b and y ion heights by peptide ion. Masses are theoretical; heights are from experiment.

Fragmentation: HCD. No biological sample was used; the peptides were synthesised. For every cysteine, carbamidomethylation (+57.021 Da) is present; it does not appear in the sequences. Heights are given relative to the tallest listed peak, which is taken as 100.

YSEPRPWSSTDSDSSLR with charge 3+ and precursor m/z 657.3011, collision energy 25
175.119 2 y1
251.103 16 b2
288.203 1 y2
332.667 2 y6++
365.680 1 b6++
375.235 2 y3
380.145 6 b3
440.704 4 y8++
458.719 1 b7++
462.267 10 y4
484.220 3 y9++
502.235 4 b8++
527.736 2 y10++
545.751 3 b9++
577.294 9 y5
596.275 1 b10++
620.776 1 y11++
633.299 3 b5
653.789 8 b11++
664.326 19 y6
669.302 3 y12++
697.305 2 b12++
747.353 2 y13++
754.818 2 b13++
779.353 22 y7
795.879 100 y14++
798.334 1 b14++
860.400 44 y15++
880.401 9 y8
903.916 55 y16++
916.431 4 b7
967.433 5 y9
1003.463 6 b8
1054.465 2 y10
1090.495 4 b9
1191.543 2 b10
1306.570 1 b11

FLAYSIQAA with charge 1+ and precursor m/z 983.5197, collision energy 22
261.160 4 b2
289.151 22 y3
332.197 18 b3
402.235 14 y4
489.267 21 y5
495.260 21 b4
582.292 35 b5
652.330 28 y6
695.376 61 b6
723.367 18 y7
823.435 78 b7
836.451 1 y8
894.472 100 b8

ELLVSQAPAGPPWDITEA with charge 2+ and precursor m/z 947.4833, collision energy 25
219.098 11 y2
243.134 23 b2
320.145 35 y3
356.218 50 b3
455.286 22 b4
670.377 19 b6
741.414 74 b7
909.504 19 b9
928.441 55 y8
966.525 21 b10
985.463 44 y9
1153.552 100 y11
1224.589 28 y12
1439.680 16 y14

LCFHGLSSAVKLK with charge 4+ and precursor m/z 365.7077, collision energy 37
130.102 18 y3+++
147.113 89 y1
260.197 100 y2
274.122 17 b2
279.702 8 y5++
388.292 69 y3
487.360 45 y4
558.249 5 b4
558.397 35 y5
615.271 43 b5
645.429 19 y6
728.355 6 b6
732.461 6 y7

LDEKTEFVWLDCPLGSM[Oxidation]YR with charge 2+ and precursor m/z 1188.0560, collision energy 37
175.119 78 y1
229.118 100 b2
338.182 33 y2
358.161 41 b3
486.256 30 b4
587.304 83 b5
716.346 46 b6
839.408 37 y7
863.415 27 b7
999.439 56 y8
1114.466 44 y9
1227.550 40 y10
1413.629 31 y11